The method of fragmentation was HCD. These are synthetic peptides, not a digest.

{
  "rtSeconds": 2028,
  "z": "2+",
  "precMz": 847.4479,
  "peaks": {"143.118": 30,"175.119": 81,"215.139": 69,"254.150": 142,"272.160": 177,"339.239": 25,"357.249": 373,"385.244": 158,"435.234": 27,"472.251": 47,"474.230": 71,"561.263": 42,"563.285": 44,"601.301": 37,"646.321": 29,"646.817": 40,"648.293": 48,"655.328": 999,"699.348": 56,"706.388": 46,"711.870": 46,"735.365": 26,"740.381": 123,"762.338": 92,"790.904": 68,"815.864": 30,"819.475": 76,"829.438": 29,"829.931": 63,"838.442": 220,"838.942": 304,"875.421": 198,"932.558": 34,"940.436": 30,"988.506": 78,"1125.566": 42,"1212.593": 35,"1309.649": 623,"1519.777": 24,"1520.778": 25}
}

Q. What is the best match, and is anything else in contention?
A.
#1 LTGIPSHILNSSPSDR (0.99)

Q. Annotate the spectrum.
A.
m/z 175.119: y1
m/z 215.139: b2
m/z 254.150: b3-H2O
m/z 272.160: b3
m/z 357.249: a4
m/z 385.244: b4
m/z 435.234: int. IPSH
m/z 474.230: y4
m/z 561.263: y5
m/z 563.285: y10++
m/z 646.321: y12-H2O++
m/z 646.817: y12-NH3++
m/z 648.293: y6
m/z 655.328: y12++
m/z 706.388: b7
m/z 711.870: y13++
m/z 740.381: y14++
m/z 762.338: y7
m/z 790.904: y15++
m/z 819.475: b8
m/z 838.442: precursor-H2O++
m/z 838.942: precursor-H2O++ M+1
m/z 875.421: y8
m/z 932.558: b9
m/z 988.506: y9
m/z 1125.566: y10
m/z 1212.593: y11
m/z 1309.649: y12
m/z 1519.777: b15
m/z 1520.778: b15 M+1

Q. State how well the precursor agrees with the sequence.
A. The deviation from the calculated m/z of 847.4470 is +1.0 ppm.

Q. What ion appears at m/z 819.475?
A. It is b8 at m/z 819.475: the first 8 residues (LTGIPSHI), charge 1+.